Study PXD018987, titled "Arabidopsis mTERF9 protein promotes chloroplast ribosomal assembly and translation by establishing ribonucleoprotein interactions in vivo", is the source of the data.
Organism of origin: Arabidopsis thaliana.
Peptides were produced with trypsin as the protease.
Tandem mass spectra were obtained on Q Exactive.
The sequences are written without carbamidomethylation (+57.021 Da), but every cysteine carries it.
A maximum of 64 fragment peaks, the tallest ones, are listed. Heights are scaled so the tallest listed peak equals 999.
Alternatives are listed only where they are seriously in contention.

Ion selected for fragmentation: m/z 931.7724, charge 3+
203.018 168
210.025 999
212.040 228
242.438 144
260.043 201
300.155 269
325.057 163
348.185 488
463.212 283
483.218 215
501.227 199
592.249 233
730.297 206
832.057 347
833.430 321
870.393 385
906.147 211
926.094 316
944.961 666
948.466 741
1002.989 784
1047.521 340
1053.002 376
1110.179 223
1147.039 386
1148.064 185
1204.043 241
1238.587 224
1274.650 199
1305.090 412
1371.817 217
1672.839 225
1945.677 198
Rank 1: LADSNSTTN[Deamidated]GNKDAENLVDKLEDNSK, 95%
Modifications: deamidation on N9; Chemical formula: C112H185N33O50; Explained intensity: 58%; Backbone bonds with an ion: 13 of 25
Fragment annotation: b3 300.155, y3 348.185, y4 463.212, b5-H2O 483.218, b5 501.227, y5 592.249, y7 833.430, y24 3+ 870.393, parent-NH3 3+ 926.094, y17 2+ 944.961, y8 948.466, y9 1047.521, y19 2+ 1053.002, y21 2+ 1147.039, y22 2+ 1204.043, y23-H2O 2+ 1238.587, y11 1274.650, y24 2+ 1305.090